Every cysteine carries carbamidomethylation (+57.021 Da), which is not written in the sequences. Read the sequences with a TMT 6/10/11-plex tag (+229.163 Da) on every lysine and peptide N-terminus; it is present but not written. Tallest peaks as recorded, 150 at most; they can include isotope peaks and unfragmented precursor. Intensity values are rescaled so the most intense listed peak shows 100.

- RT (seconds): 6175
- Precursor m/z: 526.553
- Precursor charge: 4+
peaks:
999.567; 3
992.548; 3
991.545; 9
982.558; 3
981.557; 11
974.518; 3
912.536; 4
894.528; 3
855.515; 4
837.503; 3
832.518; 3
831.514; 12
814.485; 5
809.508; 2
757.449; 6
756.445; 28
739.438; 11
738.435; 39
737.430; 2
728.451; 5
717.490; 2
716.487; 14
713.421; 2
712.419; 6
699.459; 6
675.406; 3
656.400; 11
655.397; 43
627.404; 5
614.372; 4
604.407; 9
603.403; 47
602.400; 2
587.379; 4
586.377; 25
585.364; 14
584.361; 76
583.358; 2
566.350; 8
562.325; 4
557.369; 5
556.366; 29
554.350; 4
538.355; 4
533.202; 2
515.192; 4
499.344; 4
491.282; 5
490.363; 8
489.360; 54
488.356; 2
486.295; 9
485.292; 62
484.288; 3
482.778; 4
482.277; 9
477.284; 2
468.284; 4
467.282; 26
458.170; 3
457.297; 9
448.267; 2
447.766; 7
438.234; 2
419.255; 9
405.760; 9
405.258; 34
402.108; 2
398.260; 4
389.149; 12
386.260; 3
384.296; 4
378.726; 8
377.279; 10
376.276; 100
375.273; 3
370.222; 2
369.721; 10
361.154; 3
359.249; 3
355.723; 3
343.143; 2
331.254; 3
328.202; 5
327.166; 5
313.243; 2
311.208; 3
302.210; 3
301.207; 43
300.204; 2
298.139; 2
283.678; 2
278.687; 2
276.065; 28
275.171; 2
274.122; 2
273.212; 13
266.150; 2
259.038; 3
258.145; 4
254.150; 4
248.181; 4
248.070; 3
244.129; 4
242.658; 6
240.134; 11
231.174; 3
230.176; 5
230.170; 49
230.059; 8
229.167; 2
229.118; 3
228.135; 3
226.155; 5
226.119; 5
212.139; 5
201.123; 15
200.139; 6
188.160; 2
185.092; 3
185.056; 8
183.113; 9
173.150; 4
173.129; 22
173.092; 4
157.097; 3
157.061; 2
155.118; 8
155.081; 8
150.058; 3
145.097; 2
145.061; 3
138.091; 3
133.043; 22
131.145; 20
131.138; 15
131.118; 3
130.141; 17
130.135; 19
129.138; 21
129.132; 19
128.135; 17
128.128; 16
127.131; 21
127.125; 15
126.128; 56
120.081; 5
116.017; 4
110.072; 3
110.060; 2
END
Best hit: APSVATVGSICDLNLK [near certain, 99%]
Modified residues: only the fixed ones | Chemical formula: C86[13C]8H161N21[15N]2O28S | Calculated monoisotopic mass: 2102.1811 Da | Matched intensity: 81% | Bond coverage: 15 of 15 | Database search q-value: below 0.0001 | Protein: Filamin-B (FLNB, O75369) | Residues: 2105-2120 | Taxon: Homo sapiens | Order not fixed by the main ion series: none
Peak annotations: y1 = 376.276 | b4 = 584.361 | b3 = 485.292 | reporter = 126.128 | y2 = 489.360 | cleaved tag = 230.170 | y3 = 603.403 | b5 = 655.397 | b1 = 301.207 | b6-H2O = 738.435 | a4 = 556.366 | b6 = 756.445 | internal CD = 276.065 | b3-H2O = 467.282 | y3-NH3 = 586.377 | Imm-C(cam) = 133.043 | internal TV-CO = 173.129 | reporter = 129.138 | reporter = 127.131 | reporter = 131.145 | reporter = 130.135 | reporter = 129.132 | reporter = 130.141 | reporter = 128.135 | reporter = 128.128 | internal TV = 201.123 | reporter = 131.138 | reporter = 127.125 | y4 = 716.487 | b4 isotope = 585.364 | a1 = 273.212 | internal ICD = 389.149 | y5 = 831.514 | internal SVA-H2O = 240.134 | b6-H2O isotope = 739.438 | b9-H2O = 981.557 | b5 isotope = 656.400 | y1 isotope = 377.279 | internal TV-H2O = 183.113 | y3 isotope = 604.407 | b3 isotope = 486.295 | a3 = 457.297 | y6 = 991.545 | y2 isotope = 490.363 | b4-H2O = 566.350 | internal AT-H2O = 155.081 | internal LN-CO = 200.139 | b6 isotope = 757.449 | y4-NH3 = 699.459 | a4 isotope = 557.369 | a5 = 627.404 | a6 = 728.451 | y5-NH3 = 814.485 | internal VGS-H2O = 226.119 | internal AT = 173.092 | b2 = 398.260 | internal SVA = 258.145 | b7 = 855.515 | internal VGS = 244.129 | b3-H2O isotope = 468.284 | b8 = 912.536 | y3-NH3 isotope = 587.379 | internal VG = 157.097 | y6 isotope = 992.548 | b8-H2O = 894.528 | internal LN = 228.135 | b9-H2O isotope = 982.558 | y5 isotope = 832.518 | internal SIC = 361.154 | internal PS = 185.092 | internal GS = 145.061 | internal CD-CO = 248.070 | y1-NH3 = 359.249 | y6-NH3 = 974.518 | cleaved tag isotope = 231.174 | b9 = 999.567 | internal DL = 229.118 | b1 isotope = 302.210 | b7-H2O = 837.503 | internal IC = 274.122 | internal AT-CO = 145.097 | y4 isotope = 717.490 | internal SIC-H2O = 343.143

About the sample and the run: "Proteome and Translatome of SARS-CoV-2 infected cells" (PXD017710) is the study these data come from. Source organism: Homo sapiens. Sample conditions: run type: fraction series; material: cells; fraction: 6. The digesting enzyme was trypsin. Recorded with HCD fragmentation (instrument: Q Exactive HF).